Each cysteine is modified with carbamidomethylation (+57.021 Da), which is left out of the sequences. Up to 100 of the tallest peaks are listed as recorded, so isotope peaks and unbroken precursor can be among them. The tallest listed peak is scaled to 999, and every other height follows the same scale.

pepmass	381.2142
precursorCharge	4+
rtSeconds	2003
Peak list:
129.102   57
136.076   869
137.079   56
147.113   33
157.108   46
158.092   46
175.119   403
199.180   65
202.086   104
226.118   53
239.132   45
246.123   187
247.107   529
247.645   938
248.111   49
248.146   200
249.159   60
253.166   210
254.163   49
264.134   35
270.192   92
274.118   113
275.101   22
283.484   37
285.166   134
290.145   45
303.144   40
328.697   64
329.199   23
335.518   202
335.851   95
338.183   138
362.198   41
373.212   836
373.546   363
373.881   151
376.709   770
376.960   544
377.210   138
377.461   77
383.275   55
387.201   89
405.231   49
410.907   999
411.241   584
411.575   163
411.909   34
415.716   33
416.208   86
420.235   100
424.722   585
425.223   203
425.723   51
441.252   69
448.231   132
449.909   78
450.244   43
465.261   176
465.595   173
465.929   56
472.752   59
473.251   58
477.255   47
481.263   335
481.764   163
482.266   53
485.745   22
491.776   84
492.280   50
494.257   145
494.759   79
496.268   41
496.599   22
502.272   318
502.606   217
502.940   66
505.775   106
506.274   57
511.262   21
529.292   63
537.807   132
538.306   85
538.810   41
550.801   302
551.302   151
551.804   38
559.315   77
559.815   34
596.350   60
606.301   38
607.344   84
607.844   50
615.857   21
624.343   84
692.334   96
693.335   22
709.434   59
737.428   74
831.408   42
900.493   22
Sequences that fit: unknown

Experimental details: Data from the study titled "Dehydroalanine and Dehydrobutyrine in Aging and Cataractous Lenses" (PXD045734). Source species: Homo sapiens. Sample conditions: material: lens fiber cells; extract: urea-insoluble fraction; lens region: inner nucleus. The peptides result from digestion with trypsin. Instrument: Q Exactive (fragmentation by HCD).